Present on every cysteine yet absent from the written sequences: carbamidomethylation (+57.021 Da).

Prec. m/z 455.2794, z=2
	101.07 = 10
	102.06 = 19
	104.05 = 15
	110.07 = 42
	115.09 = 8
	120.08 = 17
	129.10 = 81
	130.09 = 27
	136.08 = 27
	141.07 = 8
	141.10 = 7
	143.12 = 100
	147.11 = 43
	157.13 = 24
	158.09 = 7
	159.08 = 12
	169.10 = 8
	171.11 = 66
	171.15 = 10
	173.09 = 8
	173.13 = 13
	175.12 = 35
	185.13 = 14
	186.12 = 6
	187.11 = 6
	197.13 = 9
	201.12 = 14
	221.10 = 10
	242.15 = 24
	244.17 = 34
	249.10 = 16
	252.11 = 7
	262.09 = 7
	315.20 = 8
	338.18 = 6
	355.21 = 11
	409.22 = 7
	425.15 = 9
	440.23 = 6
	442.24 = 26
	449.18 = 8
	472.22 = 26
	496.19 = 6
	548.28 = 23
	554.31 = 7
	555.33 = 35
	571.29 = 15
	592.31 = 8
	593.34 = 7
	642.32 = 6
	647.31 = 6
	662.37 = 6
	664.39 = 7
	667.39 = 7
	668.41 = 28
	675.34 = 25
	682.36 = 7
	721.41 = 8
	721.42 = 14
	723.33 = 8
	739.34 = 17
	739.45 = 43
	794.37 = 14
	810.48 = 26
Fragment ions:
a_2: 143.12
y_1-18: 129.10
b_2: 171.11
y_7: 739.45
y_1: 147.11
imm. H: 110.07
y_5: 555.33
y_6: 668.41
y_1-17: 130.09
y_4: 442.24
y_8: 810.48
b_3: 242.15
internal-AL-28: 157.13
y_2-17: 201.12
internal-AL: 185.13
y_3: 355.21
internal-ISHA: 409.22
y_3-17: 338.18
Rank 1: VAALISHAK
Confidence: 99%
Modifications: none | Monoisotopic mass: 908.5444 Da | Explained intensity: 53% | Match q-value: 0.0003 | Source protein: Sarcalumenin (Tb10.61.1710, Q388B5) | Measured neutral mass: 908.544 Da

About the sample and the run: Species sampled: Trypanosoma brucei. Recorded for this sample: material: cells; time: bloodstream form. The sample was digested using trypsin. Tandem mass spectra were obtained on Q Exactive. Charge deconvolution was applied to those fragments whose charge was readable.